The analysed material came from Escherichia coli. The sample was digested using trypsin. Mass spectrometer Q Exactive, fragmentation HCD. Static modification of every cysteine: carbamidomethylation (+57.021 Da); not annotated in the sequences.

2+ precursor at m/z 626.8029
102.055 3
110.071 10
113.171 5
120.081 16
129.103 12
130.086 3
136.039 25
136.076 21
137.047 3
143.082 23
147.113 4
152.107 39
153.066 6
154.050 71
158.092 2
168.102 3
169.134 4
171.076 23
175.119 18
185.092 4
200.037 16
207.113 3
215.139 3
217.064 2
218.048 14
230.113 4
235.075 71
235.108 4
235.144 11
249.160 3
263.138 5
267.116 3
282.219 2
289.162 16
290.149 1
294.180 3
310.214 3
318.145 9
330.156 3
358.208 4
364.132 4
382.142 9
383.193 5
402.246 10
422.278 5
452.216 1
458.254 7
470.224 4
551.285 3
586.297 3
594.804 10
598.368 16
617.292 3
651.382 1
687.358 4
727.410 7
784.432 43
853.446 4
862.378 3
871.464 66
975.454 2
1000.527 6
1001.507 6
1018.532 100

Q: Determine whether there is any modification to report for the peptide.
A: The answer is yes: oxidation on M2 and crotonylation on K7.

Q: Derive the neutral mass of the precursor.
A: 1251.591 Da, the result of (m/z minus 1.00728) times 2.

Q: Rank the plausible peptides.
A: SM(ox)FSGEK(cr)INR
ID confidence: almost certain, 99%
Other possibilities: n/a

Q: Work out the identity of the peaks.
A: 102.055 is imm E, 120.081 is imm F, 158.092 is y1-NH3, 171.076 is b2-CH4SO, 175.119 is y1, 207.113 is int(FS-CO), 217.064 is b2-H2O, 235.075 is b2, 235.108 is int(FS), 282.219 is int(K(cr)I-CO), 289.162 is y2, 310.214 is int(K(cr)I), 318.145 is b3-CH4SO, 364.132 is b3-H2O, 382.142 is b3, 383.193 is int(GEK(cr)), 402.246 is y3, 470.224 is int(SGEK(cr)), 594.804 is prec-CH4SO++, 598.368 is y4, 727.410 is y5, 784.432 is y6, 853.446 is y7-H2O, 871.464 is y7, 1000.527 is y8-H2O, 1001.507 is y8-NH3, 1018.532 is y8

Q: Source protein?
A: Glucose-6-phosphate isomerase (pgi, P0A6T2), residues 81 to 90.